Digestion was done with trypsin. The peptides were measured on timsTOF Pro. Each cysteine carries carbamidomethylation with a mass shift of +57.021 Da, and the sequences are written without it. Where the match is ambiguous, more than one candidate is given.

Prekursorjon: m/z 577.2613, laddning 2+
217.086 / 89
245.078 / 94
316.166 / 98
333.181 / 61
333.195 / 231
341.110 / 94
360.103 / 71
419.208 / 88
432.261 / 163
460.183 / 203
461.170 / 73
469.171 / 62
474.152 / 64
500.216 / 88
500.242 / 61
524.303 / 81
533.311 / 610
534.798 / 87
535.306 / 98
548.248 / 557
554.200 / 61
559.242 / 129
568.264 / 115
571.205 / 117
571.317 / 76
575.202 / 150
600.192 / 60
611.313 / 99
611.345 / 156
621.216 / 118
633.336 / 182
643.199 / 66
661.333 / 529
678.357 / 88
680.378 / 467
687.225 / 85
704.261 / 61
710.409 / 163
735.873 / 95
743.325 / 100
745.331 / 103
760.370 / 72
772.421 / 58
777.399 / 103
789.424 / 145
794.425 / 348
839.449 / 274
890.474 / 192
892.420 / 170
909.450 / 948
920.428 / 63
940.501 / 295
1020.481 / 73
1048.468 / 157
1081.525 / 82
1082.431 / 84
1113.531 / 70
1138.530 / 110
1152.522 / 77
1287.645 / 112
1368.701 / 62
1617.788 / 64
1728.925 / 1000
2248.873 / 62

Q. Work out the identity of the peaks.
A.
ion	m/z
y2	333.195
y3	432.261
y4	533.311
y5	680.378
y6	794.425
y7	909.450
b2	245.078
b3	360.103
b4	474.152
b5	621.216
y2-NH3	316.166
y6-NH3	777.399
y7-NH3	892.420
y8-H2O	1020.481
b6-H2O	704.261
a2	217.086
p-H2O^2	568.264

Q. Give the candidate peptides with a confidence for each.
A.
1. DEDNFTVWK	near certain